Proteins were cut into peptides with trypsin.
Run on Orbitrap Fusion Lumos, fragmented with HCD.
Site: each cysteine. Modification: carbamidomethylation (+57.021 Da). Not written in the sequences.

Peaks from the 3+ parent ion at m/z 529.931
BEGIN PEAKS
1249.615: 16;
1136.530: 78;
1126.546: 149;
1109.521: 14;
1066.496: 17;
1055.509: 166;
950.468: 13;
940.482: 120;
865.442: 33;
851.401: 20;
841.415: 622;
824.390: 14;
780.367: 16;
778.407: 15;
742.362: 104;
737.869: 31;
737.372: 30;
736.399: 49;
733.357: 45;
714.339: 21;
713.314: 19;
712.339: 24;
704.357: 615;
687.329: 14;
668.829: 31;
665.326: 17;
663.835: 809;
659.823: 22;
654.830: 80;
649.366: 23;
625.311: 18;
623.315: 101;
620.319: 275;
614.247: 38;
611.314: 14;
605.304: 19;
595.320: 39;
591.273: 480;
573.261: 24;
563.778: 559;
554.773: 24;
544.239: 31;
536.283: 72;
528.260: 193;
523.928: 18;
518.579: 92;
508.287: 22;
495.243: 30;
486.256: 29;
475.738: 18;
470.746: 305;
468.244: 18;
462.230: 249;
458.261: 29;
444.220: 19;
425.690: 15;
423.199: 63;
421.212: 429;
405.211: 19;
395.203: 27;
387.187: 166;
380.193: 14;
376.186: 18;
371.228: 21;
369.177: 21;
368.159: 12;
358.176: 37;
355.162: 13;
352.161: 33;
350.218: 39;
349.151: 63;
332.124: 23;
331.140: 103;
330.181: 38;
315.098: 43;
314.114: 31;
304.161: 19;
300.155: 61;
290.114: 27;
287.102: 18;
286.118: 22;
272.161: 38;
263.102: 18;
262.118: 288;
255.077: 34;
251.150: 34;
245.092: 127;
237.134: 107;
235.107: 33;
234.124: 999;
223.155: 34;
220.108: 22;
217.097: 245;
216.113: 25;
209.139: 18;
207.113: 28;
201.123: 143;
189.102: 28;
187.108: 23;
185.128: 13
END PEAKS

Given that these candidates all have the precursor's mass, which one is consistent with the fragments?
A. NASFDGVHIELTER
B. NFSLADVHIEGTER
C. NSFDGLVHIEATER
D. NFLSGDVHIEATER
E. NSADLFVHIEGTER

B
Matching the b and y ions to the spectrum gives 3 for A, 18 for B, 6 for C, 9 for D and 12 for E.

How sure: confident
Annotated peaks: 304.161 -> y2 | 405.211 -> y3 | 591.273 -> y5 | 704.357 -> y6 | 841.415 -> y7 | 421.212 -> y7++ | 940.482 -> y8 | 470.746 -> y8++ | 1055.509 -> y9 | 528.260 -> y9++ | 620.319 -> y11++ | 663.835 -> y12++ | 737.372 -> y13++ | 262.118 -> b2 | 349.151 -> b3 | 462.230 -> b4 | 1126.546 -> b10 | 563.778 -> b10++ | 573.261 -> y5-H2O | 687.329 -> y6-NH3 | 824.390 -> y7-NH3 | 611.314 -> y11-H2O++ | 654.830 -> y12-H2O++ | 245.092 -> b2-NH3 | 331.140 -> b3-H2O | 332.124 -> b3-NH3 | 444.220 -> b4-H2O | 1109.521 -> b10-NH3 | 554.773 -> b10-H2O++ | 234.124 -> a2 | 523.928 -> precursor-H2O+++ | 185.128 -> int LA | 201.123 -> int SL | 207.113 -> int FS-CO | 209.139 -> int VH-CO | 217.097 -> int FS-H2O | 223.155 -> int HI-CO | 235.107 -> int FS | 237.134 -> int VH | 251.150 -> int HI | 272.161 -> int SLA | 300.155 -> int LAD | 350.218 -> int VHI | 352.161 -> int DVH | 380.193 -> int HIE | 387.187 -> int SLAD | 423.199 -> int ADVH | 737.869 -> y13++ iso1